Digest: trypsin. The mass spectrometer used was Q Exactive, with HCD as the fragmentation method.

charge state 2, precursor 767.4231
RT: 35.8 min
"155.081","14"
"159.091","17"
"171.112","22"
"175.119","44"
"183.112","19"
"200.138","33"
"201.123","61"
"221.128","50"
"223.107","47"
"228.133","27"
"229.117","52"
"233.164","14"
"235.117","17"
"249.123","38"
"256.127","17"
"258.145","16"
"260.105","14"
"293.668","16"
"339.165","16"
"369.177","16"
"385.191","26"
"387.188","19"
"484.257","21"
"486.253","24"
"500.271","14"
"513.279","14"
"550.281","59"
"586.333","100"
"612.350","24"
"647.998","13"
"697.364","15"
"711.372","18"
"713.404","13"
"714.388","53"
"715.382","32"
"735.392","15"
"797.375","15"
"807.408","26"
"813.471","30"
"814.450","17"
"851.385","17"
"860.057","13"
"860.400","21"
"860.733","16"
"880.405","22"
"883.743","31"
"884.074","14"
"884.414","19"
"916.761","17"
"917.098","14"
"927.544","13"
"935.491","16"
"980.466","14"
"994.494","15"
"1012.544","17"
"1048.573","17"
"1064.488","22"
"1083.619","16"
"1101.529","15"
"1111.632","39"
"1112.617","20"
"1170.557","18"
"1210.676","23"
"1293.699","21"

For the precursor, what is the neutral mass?
Computed: 1532.832 Da. Method: (m/z − 1.00728) × 2.

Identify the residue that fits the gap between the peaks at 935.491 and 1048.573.
A difference of 113.082 is observed; it matches leucine or isoleucine (L/I), residue mass 113.084.

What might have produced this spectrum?
1) VETGVLKPGMVVTFG: 99%

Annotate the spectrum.
201.123 a2 | 223.107 y2 | 229.117 b2 | 258.145 internal TGV | 369.177 b4-18 | 385.191 internal PGMV | 387.188 b4 | 484.257 internal PGMVV | 486.253 b5 | 807.408 y8 | 935.491 y9 | 1012.544 b10 | 1048.573 y10 | 1083.619 a11 | 1111.632 b11 | 1210.676 b12 | 1293.699 b13-18

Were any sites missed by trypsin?
It has none.

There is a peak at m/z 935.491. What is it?
The ion observed at m/z 935.491 is y9. It represents the last 9 residues (KPGMVVTFG), charge 1+.

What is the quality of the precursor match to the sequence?
The theoretical value, m/z 767.4209, yields a relative error of +2.9 ppm.

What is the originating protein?
Elongation factor 1-alpha (P43643, Nicotiana tabacum), residues 255 to 269; number of other genes with the same peptide: 6.